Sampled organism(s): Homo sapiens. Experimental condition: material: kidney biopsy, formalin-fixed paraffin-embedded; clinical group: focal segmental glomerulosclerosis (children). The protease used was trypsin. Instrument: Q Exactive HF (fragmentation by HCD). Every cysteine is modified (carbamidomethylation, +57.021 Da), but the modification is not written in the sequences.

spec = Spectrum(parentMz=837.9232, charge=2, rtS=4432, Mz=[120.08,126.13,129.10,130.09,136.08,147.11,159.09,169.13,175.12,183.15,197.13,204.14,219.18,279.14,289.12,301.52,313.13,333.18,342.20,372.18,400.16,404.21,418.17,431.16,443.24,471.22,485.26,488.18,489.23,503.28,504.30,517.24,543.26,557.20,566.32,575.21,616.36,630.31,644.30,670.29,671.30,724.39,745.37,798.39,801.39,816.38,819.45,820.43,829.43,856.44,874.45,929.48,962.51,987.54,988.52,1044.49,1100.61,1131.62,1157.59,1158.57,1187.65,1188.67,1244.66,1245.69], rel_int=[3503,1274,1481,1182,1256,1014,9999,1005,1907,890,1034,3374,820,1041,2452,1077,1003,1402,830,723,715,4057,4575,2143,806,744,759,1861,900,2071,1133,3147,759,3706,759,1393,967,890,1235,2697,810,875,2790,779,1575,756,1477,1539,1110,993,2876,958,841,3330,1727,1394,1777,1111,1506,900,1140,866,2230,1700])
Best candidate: [Formyl]-SEWGSLLEELVAEGK
Estimated probability: 90%
Mass error: +10.2 ppm
Protein match: ATP-dependent 6-phosphofructokinase, liver type (PFKL, P17858)
Location: 130-144
Measured neutral mass: 1673.832 Da
Stretches of unproven order: S1-W3
Peak annotations: 129.10 = y1-H2O | 130.09 = y1-NH3 | 147.11 = y1 | 159.09 = imm(W) | 204.14 = y2 | 333.18 = y3 | 342.20 = int. ELV | 404.21 = y4 | 431.16 = b3 | 485.26 = y5-H2O | 488.18 = b4 | 503.28 = y5 | 557.20 = b5-H2O | 575.21 = b5 | 616.36 = y6 | 670.29 = b6-H2O | 801.39 = b7 | 856.44 = y8-H2O | 874.45 = y8 | 987.54 = y9 | 1100.61 = y10 | 1187.65 = y11 | 1244.66 = y12